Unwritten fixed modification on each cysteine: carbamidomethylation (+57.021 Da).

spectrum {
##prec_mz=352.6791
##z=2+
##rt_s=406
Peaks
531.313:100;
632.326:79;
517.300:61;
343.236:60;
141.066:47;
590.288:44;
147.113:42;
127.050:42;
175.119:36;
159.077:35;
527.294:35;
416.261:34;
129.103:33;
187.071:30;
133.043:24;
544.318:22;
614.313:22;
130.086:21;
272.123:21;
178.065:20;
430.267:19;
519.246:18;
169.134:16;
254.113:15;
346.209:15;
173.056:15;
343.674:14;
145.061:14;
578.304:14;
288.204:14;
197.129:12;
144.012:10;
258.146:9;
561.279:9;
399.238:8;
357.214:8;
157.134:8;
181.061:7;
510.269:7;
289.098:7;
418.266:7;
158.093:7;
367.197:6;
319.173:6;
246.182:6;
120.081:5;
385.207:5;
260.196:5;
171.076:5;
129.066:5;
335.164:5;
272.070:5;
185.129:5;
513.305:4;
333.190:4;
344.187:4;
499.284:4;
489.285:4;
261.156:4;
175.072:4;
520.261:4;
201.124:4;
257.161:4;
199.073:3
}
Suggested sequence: CGALAGR
Chance of being right: 70%
Lower-ranked matches: something else [30%]
Neutral mass: 703.344 Da
Labelled peaks: 133.043 a1; 158.093 y1-NH3; 175.119 y1; 289.098 b3; 343.674 prec-H2O++; 399.238 y4-NH3; 416.261 y4; 527.294 y6-NH3; 544.318 y6

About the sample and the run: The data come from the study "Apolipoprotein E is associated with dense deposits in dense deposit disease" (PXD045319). Sample organism: Homo sapiens. Sample conditions: material: laser-microdissected glomeruli (FFPE kidney biopsy). The digestion used trypsin.